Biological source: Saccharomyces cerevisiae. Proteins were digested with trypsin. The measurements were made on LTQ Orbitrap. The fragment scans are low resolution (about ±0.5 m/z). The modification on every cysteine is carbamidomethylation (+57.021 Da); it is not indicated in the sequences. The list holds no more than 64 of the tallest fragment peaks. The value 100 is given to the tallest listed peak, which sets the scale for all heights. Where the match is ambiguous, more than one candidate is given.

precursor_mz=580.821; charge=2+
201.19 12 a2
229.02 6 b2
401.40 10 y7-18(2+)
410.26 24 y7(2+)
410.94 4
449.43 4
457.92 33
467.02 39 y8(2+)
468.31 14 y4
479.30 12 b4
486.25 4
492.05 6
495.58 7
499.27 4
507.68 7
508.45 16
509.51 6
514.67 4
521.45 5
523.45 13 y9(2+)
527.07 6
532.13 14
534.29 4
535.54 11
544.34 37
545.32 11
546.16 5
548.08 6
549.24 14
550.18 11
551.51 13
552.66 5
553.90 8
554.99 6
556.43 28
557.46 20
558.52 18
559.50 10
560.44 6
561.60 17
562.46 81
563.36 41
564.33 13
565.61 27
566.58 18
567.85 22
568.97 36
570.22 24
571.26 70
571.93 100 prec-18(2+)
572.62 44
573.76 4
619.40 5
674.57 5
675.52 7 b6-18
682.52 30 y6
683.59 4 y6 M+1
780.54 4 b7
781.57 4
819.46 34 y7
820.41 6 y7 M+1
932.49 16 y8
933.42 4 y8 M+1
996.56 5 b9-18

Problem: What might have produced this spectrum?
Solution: DILHTISSFK (firm)

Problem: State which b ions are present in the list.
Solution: b2, b4 and b7.